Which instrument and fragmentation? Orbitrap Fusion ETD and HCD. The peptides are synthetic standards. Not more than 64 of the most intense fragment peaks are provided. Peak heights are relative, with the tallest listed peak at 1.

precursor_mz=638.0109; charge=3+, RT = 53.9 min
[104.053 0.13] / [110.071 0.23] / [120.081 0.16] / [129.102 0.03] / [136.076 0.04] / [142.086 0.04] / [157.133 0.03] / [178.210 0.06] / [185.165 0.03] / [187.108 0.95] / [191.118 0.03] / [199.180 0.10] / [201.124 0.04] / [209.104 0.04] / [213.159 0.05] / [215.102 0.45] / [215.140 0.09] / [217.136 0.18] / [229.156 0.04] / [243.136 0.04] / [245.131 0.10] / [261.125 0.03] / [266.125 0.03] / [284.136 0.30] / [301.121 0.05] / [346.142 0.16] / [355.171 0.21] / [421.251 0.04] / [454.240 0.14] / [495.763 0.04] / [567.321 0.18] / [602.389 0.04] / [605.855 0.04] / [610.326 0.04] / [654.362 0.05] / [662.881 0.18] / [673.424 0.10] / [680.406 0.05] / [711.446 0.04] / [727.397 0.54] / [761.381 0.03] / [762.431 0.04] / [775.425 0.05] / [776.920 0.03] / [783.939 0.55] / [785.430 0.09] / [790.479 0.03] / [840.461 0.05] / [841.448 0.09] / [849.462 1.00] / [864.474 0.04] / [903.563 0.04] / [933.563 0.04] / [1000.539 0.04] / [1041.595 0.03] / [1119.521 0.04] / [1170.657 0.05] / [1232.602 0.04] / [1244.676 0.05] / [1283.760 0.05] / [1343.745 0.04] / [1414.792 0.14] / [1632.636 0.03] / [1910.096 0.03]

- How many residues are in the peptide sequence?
  Residue count: 16.

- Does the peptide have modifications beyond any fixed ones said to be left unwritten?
  None.

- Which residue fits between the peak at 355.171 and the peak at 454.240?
  Gap: 99.069 | Match: valine (V) | Residue mass: 99.068

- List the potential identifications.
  {"DVMLENFRNLLLVAHQ": "99%"}

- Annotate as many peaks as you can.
  104.053: immonium M; 110.071: immonium H; 120.081: immonium F; 185.165: int(LV-CO); 187.108: a2+; 209.104: int(AH); 213.159: int(LV); 215.102: b2+; 215.140: int(LE-CO); 217.136: int(ML-CO); 243.136: int(LE); 245.131: int(ML); 266.125: y2-H2O+; 284.136: y2+; 346.142: b3+; 355.171: y3+; 421.251: int(LVAH); 454.240: y4+; 567.321: y5+; 605.855: y10++; 654.362: y11-NH3++; 662.881: y11++; 680.406: y6+; 727.397: y12++; 775.425: y13-NH3++; 783.939: y13++; 840.461: y14-H2O++; 849.462: y14++; 1119.521: b9+; 1232.602: b10+

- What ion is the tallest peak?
  The ion at m/z 849.462 is y14++, corresponding to the last 14 residues (MLENFRNLLLVAHQ), charge 2+.

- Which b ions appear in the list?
  b2, b3, b9 and b10.

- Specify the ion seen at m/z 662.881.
  That's y11++ at m/z 662.881, in other words the last 11 residues (NFRNLLLVAHQ), charge 2+.

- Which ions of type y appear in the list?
  y2, y3, y4, y5, y6, y10, y11, y12, y13 and y14.